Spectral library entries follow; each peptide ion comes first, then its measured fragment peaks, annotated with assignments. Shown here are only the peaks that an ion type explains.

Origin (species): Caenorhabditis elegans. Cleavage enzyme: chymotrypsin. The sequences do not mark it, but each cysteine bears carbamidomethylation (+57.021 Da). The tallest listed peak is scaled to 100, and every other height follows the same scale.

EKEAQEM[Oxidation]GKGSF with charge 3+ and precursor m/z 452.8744
240.135[100] b2-H2O
120.081[98] imm F
495.257[96] y5
166.087[87] y1
369.178[66] b3-H2O
440.215[65] b4-H2O
186.124[46] internal GK
578.294[42] y6-CH4SO
457.242[39] internal KEAQ
642.293[29] y6
438.235[23] y4
333.158[19] internal M[Oxidation]GK
387.188[18] b3
330.178[17] internal GKGS
568.273[15] b5-H2O
477.247[12] y5-H2O
1047.484[11] b9
258.145[10] b2
200.103[9] internal AQ
292.130[8] y3-H2O
697.316[8] b6-H2O
Confidence in the match: 99%

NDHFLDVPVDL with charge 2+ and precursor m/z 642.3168
742.317[100] b6
841.385[88] b7
312.156[58] internal DVP
367.137[40] b3
514.205[39] b4
169.134[38] internal VP-CO
247.129[37] y2
197.128[32] internal VP
813.390[20] a7
627.290[19] b5
443.251[19] y4
513.247[18] internal DHFL
349.126[16] b3-H2O
132.102[12] y1
120.081[11] imm F
486.210[10] a4
724.306[10] b6-H2O
229.118[9] y2-H2O
285.135[8] internal HF
187.108[8] internal DV-CO
938.443[6] b8
823.377[6] b7-H2O
257.139[6] internal HF-CO
215.103[5] internal DV
599.295[5] a5
496.195[4] b4-H2O
376.187[4] internal FLD
400.161[3] internal DHF
1152.534[3] b10
350.109[3] b3-NH3
253.094[3] internal DH
Confidence in the match: 99%